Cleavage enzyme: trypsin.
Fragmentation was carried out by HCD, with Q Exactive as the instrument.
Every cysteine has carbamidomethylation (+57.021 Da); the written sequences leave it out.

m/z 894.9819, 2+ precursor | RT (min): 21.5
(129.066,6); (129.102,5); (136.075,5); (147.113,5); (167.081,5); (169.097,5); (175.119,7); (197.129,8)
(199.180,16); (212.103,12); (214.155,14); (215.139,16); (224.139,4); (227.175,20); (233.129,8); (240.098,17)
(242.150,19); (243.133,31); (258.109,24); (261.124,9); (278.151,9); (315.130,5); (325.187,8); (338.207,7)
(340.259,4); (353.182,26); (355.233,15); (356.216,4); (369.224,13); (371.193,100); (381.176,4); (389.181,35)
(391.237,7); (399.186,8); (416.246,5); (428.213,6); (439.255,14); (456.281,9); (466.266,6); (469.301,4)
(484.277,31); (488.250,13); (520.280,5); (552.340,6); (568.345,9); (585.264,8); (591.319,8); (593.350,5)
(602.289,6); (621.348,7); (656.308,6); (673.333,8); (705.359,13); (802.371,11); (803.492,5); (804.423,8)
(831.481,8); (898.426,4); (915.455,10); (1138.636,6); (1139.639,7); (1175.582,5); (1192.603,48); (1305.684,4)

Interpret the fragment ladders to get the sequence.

A neutral mass of 1787.949 Da follows from the precursor at m/z 894.9819 with charge 2+.

y ladder from the C-terminus, baseline water + proton = 19.018:
y1 147.113: +128.095 = K
y2 278.151: +131.038 = M
y3 391.237: +113.086 = L/I
y4 520.280: +129.043 = possibly E
y5 591.319: +71.039 = A
y6 705.359: +114.040 = N
y7 804.423: +99.064 = V
y 1192.603: +388.180 = a gap of unknown composition
y 1305.684: +113.081 = L/I
Step from the final y ion to the whole peptide (MH+): 483.27 = a gap of unknown composition

Take a proton (1.007) as the start and read the b series from the N-terminus:
b2 243.133: +242.126 = a gap that fits E + L/I, or K + N (order open)
b3 371.193: +128.060 = Q
b4 484.277: +113.084 = L/I

Reading, N- to C-terminus: [242.126]QLL[388.180]VNA[129.043]LMK (unresolved stretches are given as masses). Mass does not tell L from I, so L stands for either.

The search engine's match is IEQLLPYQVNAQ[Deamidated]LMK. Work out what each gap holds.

242.126 Da is IE, whose residues add up to 242.127.
388.180 Da is PYQ, whose residues add up to 388.175.
129.043 Da is Q[Deamidated], whose residues add up to 129.043.
Peptide mass: 1787.949 Da (calculated).

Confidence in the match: 98%
Peak identities:
129.102 y1-18
136.075 imm. Y
147.113 y1
199.180 internal LL-28
214.155 internal QL-28
215.139 a2
227.175 internal LL
240.098 internal EQ-18
242.150 internal QL
243.133 b2
258.109 internal EQ
261.124 y2-17
278.151 y2
315.130 internal NAQ[Deamidated]
353.182 b3-18
355.233 internal QLL
371.193 b3
389.181 internal PYQ
391.237 y3
428.213 internal NAQ[Deamidated]L
456.281 a4
466.266 b4-18
484.277 b4
488.250 internal PYQV
520.280 y4
591.319 y5
602.289 internal PYQVN
673.333 internal PYQVNA
705.359 y6
804.423 y7
915.455 y8-17
1175.582 y10-17
1192.603 y10
1305.684 y11